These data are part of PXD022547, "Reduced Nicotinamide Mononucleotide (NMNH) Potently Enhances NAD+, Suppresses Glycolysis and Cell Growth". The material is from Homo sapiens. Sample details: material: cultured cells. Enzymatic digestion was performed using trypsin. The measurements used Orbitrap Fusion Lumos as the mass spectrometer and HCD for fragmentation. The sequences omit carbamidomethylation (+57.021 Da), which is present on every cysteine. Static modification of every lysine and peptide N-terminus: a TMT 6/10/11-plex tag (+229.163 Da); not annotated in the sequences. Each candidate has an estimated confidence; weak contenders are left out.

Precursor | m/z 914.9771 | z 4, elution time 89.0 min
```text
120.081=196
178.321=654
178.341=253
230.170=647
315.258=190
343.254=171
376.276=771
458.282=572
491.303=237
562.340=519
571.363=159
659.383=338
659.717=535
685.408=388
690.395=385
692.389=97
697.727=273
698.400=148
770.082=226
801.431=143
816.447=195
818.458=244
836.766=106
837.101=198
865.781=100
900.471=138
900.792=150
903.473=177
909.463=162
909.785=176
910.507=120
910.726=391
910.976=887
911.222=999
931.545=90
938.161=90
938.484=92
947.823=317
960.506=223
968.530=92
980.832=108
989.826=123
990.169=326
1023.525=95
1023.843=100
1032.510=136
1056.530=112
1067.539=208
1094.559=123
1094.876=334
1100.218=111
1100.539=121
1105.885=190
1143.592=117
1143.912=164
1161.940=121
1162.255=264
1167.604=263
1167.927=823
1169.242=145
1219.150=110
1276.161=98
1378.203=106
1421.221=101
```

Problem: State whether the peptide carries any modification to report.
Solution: No.

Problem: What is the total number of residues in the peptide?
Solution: 26 amino acid residues.

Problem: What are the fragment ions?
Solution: y1 +K 376.276, y2 +D 491.303, y3 +A 562.340, y4 +Q 690.395, y5 +Q 818.458, y6 +L 931.545, y13^3 659.383, y14^3 +D 697.727, y21^2 1421.221, y21^3 947.823, b1 +I 343.254, b2 +D 458.282, b3 +I 571.363, b4 +N 685.408, b5 +M 816.447, b6 +S 903.473, b7 +G 960.506, b16^3 770.082, b18^3 +AE 836.766, b19^3 +S 865.781, b20^3 +M 909.463, b22^3 +LQ 989.826, b23^3 +Q 1032.510, b25^3 +AD 1094.559, y5-NH3 801.431, b15-H2O^2 1067.539, a1 315.258, prec-NH3^4 910.726, imm(F) 120.081, cleaved tag 230.170, y13^3+i 659.717, b18^3+i 837.101, prec-NH3^4+i 910.976, prec-NH3^4+2i 911.222, b22^3+i 990.169

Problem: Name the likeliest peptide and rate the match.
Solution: IDINMSGFNETDDLKRAESMLQQADK
Certainty: secure

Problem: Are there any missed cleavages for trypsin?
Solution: Yes, 2; the enzyme did not cut after K15 and R16.

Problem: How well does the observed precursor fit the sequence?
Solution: Expected m/z 914.9771; deviation 0.0 ppm.

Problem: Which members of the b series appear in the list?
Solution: b1, b2, b3, b4, b5, b6, b7, b16, b18, b19, b20, b22, b23 and b25.

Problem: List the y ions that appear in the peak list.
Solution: y1, y2, y3, y4, y5, y6, y13, y14 and y21.